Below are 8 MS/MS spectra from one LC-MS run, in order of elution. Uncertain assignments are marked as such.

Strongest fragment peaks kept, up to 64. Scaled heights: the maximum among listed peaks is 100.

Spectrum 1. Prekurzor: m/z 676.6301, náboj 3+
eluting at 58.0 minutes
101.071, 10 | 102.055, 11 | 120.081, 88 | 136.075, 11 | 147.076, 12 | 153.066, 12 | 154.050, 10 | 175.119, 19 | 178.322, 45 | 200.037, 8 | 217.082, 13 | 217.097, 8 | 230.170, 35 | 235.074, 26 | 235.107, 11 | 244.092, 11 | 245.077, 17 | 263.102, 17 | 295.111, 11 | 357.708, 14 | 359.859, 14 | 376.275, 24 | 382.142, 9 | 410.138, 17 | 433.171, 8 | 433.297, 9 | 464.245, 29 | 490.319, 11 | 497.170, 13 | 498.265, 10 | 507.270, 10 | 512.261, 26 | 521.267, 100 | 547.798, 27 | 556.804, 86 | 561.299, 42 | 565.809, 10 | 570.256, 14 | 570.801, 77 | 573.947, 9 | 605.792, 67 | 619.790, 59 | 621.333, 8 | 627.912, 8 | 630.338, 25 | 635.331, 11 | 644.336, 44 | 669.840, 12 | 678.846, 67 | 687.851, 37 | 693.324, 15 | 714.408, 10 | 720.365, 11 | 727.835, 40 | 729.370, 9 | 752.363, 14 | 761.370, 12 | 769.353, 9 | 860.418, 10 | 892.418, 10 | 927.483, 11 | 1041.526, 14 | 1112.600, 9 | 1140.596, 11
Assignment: (tmt)-RAGAEGS(ph)SNVFSM(ox)FDQ
Assignment confidence: weak
Competing matches: (tmt)-RAGAEGSS(ph)NVFSM(ox)FDQ [weak]
The peaks do not settle the modification site.
Marked peaks (best match): imm. Q = 101.071, imm. E = 102.055, imm. F = 120.081, y1 = 147.076, int. FS-H2O = 217.097, intact tag = 230.170, int. SM(ox) = 235.074, int. FS = 235.107, y2-H2O = 244.092, y2-NH3 = 245.077, int. FD = 263.102, int. M(ox)F = 295.111, b5(2+) = 357.708, int. FSM(ox) = 382.142, int. M(ox)FD = 410.138, b8-H3PO4(2+) = 464.245, int. SM(ox)FD = 497.170, b9-H3PO4(2+) = 521.267, b9(2+) = 570.256, b10-H3PO4(2+) = 570.801, b10(2+) = 619.790, b11-H3PO4(2+) = 644.336, b12-H3PO4(2+) = 687.851, b11(2+) = 693.324, b5 = 714.408, b12-H2O(2+) = 727.835, b13-H3PO4(2+) = 761.370, b15-H3PO4(2+) = 892.418, b8-H3PO4 = 927.483, b9-H3PO4 = 1041.526, b10-H3PO4 = 1140.596

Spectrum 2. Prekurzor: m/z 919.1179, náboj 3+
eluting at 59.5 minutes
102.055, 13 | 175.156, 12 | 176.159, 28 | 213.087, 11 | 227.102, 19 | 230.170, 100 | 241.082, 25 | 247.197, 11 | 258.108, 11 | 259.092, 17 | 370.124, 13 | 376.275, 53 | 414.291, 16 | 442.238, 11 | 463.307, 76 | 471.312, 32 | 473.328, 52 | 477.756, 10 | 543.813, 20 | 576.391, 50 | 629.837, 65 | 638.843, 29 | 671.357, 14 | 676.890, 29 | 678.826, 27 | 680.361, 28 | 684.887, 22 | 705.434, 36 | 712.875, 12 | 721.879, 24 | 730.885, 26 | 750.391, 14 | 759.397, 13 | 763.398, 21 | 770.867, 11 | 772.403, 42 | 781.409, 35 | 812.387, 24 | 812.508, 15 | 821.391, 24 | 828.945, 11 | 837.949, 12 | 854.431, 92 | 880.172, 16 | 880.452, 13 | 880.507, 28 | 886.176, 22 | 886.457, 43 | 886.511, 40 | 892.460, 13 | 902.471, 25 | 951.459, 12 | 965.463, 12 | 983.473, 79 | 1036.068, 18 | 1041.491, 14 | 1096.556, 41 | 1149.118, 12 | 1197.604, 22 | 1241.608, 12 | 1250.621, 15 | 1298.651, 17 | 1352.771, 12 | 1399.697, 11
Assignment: (tmt)-S(ph)K(tmt)EATEGDTTTLQ(deam)C(mmts)ELSK(tmt)
Assignment confidence: strong
Marked peaks: imm. E = 102.055, intact tag = 230.170, y1 = 376.275, b3(2+) = 442.238, y2 = 463.307, b4(2+) = 477.756, b6-H3PO4(2+) = 543.813, y3 = 576.391, b8-H3PO4(2+) = 629.837, b8(2+) = 678.826, b9-H3PO4(2+) = 680.361, y4 = 705.434, b10-H3PO4(2+) = 730.885, b10-H2O(2+) = 770.867, b11-H3PO4(2+) = 781.409, b11-H2O(2+) = 821.391, b12-H3PO4(2+) = 837.949, y5 = 854.431, precursor-H3PO4(3+) = 886.457, b13-H3PO4(2+) = 902.471, b13(2+) = 951.459, y6-H2O = 965.463, y6 = 983.473, b15-H3PO4(2+) = 1041.491, y7 = 1096.556, y8 = 1197.604, b7 = 1241.608, y9 = 1298.651, y10 = 1399.697

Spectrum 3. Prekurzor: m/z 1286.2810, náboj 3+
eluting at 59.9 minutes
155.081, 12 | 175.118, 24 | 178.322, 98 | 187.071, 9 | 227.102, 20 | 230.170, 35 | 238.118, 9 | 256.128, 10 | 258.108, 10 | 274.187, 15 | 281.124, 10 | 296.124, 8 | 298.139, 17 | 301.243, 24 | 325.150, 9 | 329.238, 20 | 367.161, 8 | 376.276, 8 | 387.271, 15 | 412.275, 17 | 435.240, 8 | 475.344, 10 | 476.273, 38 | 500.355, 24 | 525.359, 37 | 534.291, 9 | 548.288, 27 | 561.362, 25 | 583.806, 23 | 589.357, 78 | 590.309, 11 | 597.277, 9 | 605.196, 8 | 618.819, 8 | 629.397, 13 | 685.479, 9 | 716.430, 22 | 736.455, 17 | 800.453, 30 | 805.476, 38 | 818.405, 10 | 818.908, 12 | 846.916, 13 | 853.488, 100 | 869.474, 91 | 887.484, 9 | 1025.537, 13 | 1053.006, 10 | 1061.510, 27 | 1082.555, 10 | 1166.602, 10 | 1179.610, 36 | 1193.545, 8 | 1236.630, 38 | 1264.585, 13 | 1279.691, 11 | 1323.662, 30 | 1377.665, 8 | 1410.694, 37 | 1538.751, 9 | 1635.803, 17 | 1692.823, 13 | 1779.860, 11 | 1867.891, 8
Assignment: (tmt)-VM(ox)LPNS(ph)PEALGQATPGTSSGPGASSGPGGDHSELIVR selected as M+1
Assignment confidence: strong
Competing matches: (tmt)-VM(ox)LPNS(ph)PEALGQ(deam)ATPGTSSGPGASSGPGGDHSELIVR [very weak]
A deamidated peptide is hard to tell from a heavier isotope of the unmodified one.
Marked peaks (best match): int. PG = 155.081, y1 = 175.118, int. PE = 227.102, intact tag = 230.170, int. TPG-H2O = 238.118, int. TPG = 256.128, y2 = 274.187, int. PEA = 298.139, a1 = 301.243, b1 = 329.238, y3 = 387.271, b2-CH4SO = 412.275, b2 = 476.273, y4 = 500.355, b3-CH4SO = 525.359, a3 = 561.362, b3 = 589.357, y11(2+) = 590.309, int. PNS(ph)PE = 605.196, y12(2+) = 618.819, y5 = 629.397, y6 = 716.430, b5-CH4SO = 736.455, b5 = 800.453, y17(2+) = 818.405, y17(2+) 13C = 818.908, y18(2+) = 846.916, y7 = 853.488, b6-H3PO4 = 869.474, y9 = 1025.537, y23(2+) = 1061.510, y10 = 1082.555, b9-H3PO4 = 1166.602, y11 = 1179.610, b8 = 1193.545, y12 = 1236.630, b9 = 1264.585, b10-H3PO4 = 1279.691, y13 = 1323.662, b10 = 1377.665, y14 = 1410.694, y16 = 1538.751, y17 = 1635.803, y18 = 1692.823, y19 = 1779.860

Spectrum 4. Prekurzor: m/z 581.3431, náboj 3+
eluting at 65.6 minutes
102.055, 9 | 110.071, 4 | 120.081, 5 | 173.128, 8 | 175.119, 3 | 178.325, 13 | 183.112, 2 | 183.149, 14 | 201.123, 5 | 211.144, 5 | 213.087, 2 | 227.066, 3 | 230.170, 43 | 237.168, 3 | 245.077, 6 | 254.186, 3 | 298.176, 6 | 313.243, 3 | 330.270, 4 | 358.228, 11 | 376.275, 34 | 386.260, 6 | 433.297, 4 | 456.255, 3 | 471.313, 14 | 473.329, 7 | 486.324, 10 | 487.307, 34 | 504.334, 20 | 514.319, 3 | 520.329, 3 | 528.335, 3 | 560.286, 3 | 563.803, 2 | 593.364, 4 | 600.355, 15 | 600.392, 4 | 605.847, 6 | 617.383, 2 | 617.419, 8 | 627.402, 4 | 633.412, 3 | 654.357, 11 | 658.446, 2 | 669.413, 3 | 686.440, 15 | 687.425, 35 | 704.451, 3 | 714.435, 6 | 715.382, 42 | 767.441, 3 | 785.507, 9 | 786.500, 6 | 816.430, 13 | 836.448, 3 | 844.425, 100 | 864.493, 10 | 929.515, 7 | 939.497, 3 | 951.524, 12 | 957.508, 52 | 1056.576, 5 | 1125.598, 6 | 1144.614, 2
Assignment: (tmt)-QLEDELVS(-h2o)LQK(tmt)
Assignment confidence: strong
Marked peaks: imm. E = 102.055, int. S(-h2o)L = 183.112, int. ED-H2O = 227.066, intact tag = 230.170, int. ED = 245.077, b1 = 358.228, y1 = 376.275, b2 = 471.313, y2-H2O = 486.324, y2-NH3 = 487.307, y2 = 504.334, y7(2+) = 514.319, b3 = 600.355, y3-NH3 = 600.392, y3 = 617.419, y4-NH3 = 669.413, y4 = 686.440, b4 = 715.382, y5 = 785.507, a5 = 816.430, b5 = 844.425, a6 = 929.515, b6-H2O = 939.497, b6 = 957.508, b7 = 1056.576, b8 = 1125.598

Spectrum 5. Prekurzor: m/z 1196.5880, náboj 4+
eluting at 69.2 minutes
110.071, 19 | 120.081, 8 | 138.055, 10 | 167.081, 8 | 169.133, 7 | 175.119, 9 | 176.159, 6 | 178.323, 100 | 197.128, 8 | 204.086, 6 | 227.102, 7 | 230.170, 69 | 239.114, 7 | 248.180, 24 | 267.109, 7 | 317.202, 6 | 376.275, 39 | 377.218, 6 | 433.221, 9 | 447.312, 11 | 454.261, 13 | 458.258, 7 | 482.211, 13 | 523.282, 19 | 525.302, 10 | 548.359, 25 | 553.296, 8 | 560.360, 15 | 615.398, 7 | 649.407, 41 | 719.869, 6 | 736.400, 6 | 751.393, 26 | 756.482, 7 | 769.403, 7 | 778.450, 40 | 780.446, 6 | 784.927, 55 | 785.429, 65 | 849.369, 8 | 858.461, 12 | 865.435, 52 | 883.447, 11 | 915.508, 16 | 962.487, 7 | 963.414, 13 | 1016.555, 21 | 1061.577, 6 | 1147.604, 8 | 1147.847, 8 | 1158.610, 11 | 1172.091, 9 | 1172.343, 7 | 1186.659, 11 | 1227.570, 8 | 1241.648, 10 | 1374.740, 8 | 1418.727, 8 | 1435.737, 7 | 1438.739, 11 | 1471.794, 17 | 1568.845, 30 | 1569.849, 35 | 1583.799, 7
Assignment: (tmt)-SHS(ph)LDNPPVTTGPS(ph)PEAC(mmts)K(tmt)EQLLFPPSTGLTHETTAK(tmt) selected as M+2
Assignment confidence: moderate
Competing matches: (tmt)-SHS(ph)LDNPPVTT(ph)GPSPEAC(mmts)K(tmt)EQLLFPPSTGLTHETTAK(tmt) selected as M+2 [very weak]; (tmt)-SHS(ph)LDNPPVT(ph)TGPSPEAC(mmts)K(tmt)EQLLFPPSTGLTHETTAK(tmt) selected as M+2 [very weak]
The peaks do not settle the modification site.
Marked peaks (best match): imm. H = 110.071, imm. F = 120.081, int. PV-CO = 169.133, int. PV = 197.128, int. PE = 227.102, intact tag = 230.170, int. TH = 239.114, int. HE = 267.109, b1 = 317.202, y1 = 376.275, y8(3+) = 377.218, b6-H3PO4(2+) = 433.221, y2 = 447.312, b2 = 454.261, y6(2+) = 458.258, b6(2+) = 482.211, b3-H3PO4 = 523.282, y3 = 548.359, int. PPVTTG = 553.296, y4 = 649.407, y12(2+) = 736.400, b5-H3PO4 = 751.393, y5 = 778.450, y13(2+) = 784.927, y13(2+) 13C = 785.429, b5 = 849.369, y14(2+) = 858.461, b6-H3PO4 = 865.435, y6 = 915.508, b7-H3PO4 = 962.487, b6 = 963.414, y7 = 1016.555, b9-H3PO4 = 1158.610, y9 = 1186.659, y11 = 1374.740, y12 = 1471.794, y13 = 1568.845, y13 13C = 1569.849

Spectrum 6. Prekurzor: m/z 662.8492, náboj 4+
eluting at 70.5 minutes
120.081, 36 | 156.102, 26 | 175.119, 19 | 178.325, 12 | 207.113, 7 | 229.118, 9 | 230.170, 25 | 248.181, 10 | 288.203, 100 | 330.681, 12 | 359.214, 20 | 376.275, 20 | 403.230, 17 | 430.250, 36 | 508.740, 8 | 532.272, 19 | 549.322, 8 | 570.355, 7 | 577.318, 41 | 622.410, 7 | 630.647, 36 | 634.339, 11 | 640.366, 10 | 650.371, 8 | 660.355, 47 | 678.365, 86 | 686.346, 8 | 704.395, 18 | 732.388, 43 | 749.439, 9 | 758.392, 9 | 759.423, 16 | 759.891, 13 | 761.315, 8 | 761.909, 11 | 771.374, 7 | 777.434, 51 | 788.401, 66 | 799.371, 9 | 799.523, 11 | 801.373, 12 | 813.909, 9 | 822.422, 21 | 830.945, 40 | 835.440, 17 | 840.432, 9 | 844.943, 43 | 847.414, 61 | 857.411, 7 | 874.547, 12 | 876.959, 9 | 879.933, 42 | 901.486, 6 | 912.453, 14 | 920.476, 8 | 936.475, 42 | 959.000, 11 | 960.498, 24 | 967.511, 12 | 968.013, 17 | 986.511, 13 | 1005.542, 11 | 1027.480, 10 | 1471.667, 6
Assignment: (tmt)-EAFTVIDQNRDGIIDK(lac)EDLR
Assignment confidence: moderate
Marked peaks: imm. F = 120.081, y1 = 175.119, int. ID = 229.118, intact tag = 230.170, y2 = 288.203, b1 = 359.214, y3 = 403.230, b2 = 430.250, y4 = 532.272, a3 = 549.322, b3 = 577.318, a4 = 650.371, b4-H2O = 660.355, b4 = 678.365, y5 = 732.388, a5 = 749.439, y12(2+) = 758.392, b5-H2O = 759.423, b11(2+) = 759.891, b5 = 777.434, b12(2+) = 788.401, y13-NH3(2+) = 813.909, y13(2+) = 822.422, b13(2+) = 844.943, y6 = 847.414, y14(2+) = 879.933, b14(2+) = 901.486, y15(2+) = 936.475, b15(2+) = 959.000, y7 = 960.498, b7 = 1005.542

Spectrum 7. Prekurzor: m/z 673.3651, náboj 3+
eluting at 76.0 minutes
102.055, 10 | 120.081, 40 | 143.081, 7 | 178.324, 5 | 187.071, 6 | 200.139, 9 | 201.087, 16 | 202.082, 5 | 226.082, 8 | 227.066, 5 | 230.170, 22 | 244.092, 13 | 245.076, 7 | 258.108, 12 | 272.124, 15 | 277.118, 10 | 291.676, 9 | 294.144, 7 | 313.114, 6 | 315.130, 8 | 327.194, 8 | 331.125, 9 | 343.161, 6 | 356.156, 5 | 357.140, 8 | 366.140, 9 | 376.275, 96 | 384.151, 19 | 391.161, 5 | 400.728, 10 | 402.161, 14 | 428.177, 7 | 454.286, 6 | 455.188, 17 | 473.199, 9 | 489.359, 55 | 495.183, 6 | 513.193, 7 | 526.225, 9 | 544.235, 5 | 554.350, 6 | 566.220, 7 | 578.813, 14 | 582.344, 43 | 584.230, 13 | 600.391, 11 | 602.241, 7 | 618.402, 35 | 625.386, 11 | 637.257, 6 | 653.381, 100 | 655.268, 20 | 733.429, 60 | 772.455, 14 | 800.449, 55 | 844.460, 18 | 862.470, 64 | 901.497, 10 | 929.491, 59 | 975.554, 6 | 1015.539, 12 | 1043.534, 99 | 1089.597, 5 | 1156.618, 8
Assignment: (tmt)-E(-h2o)LQAFENIEDEIK(tmt)
Assignment confidence: strong
Marked peaks: imm. E = 102.055, imm. F = 120.081, int. EN-H2O = 226.082, int. ED-H2O = 227.066, intact tag = 230.170, int. EN = 244.092, int. ED = 245.076, int. FE = 277.118, y1 = 376.275, int. FEN = 391.161, b2 = 454.286, y2 = 489.359, a3 = 554.350, b3 = 582.344, y3-H2O = 600.391, y3 = 618.402, a4 = 625.386, b4 = 653.381, y4 = 733.429, a5 = 772.455, b5 = 800.449, y5-H2O = 844.460, y5 = 862.470, a6 = 901.497, b6 = 929.491, y6 = 975.554, a7 = 1015.539, b7 = 1043.534, y7 = 1089.597, b8 = 1156.618

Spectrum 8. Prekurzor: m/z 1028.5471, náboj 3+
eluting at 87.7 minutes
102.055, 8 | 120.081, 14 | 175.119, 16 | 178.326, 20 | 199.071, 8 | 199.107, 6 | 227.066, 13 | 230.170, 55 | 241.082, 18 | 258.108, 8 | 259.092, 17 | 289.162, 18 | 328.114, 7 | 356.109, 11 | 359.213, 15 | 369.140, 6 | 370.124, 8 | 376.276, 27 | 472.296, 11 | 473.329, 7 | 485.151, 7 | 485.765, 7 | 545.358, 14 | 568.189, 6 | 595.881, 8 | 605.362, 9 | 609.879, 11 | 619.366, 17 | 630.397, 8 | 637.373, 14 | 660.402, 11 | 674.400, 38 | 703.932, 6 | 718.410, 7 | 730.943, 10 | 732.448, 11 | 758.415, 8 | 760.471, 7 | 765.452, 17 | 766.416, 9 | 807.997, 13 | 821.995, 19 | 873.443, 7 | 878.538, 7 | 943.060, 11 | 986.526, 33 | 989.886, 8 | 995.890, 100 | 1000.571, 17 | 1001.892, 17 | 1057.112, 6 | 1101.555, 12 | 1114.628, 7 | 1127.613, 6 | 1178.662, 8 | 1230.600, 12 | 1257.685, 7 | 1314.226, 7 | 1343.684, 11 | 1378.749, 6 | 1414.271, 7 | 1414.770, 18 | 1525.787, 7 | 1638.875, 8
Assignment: (tmt)-ELFLK(tmt)EEIS(ph)LLEDLN(deam)QVIENR
Assignment confidence: strong
Marked peaks: imm. E = 102.055, imm. F = 120.081, y1 = 175.119, intact tag = 230.170, int. EE-H2O = 241.082, int. EE = 259.092, y2 = 289.162, b1 = 359.213, b2 = 472.296, b5(2+) = 545.358, b6(2+) = 609.879, b3 = 619.366, b7(2+) = 674.400, b8(2+) = 730.943, b4 = 732.448, y6 = 758.415, b9-H3PO4(2+) = 765.452, b10-H3PO4(2+) = 821.995, y7 = 873.443, b11-H3PO4(2+) = 878.538, b12-H3PO4(2+) = 943.060, y8 = 986.526, precursor-H3PO4(3+) = 995.890, b13-H3PO4(2+) = 1000.571, b14-H3PO4(2+) = 1057.112, y9 = 1101.555, b15-H3PO4(2+) = 1114.628, y17-H3PO4(2+) = 1127.613, b16-H3PO4(2+) = 1178.662, y10 = 1230.600, y19-H3PO4(2+) = 1257.685, y20-H3PO4(2+) = 1314.226, y11 = 1343.684, y13-H3PO4 = 1525.787, y14-H3PO4 = 1638.875

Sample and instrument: The sample was sourced from Mus musculus. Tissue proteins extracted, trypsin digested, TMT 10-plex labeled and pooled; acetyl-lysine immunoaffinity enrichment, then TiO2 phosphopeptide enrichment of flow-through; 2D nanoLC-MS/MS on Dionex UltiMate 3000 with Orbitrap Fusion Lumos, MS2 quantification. Digestion enzyme: trypsin. Analysis was carried out on Orbitrap Fusion Lumos.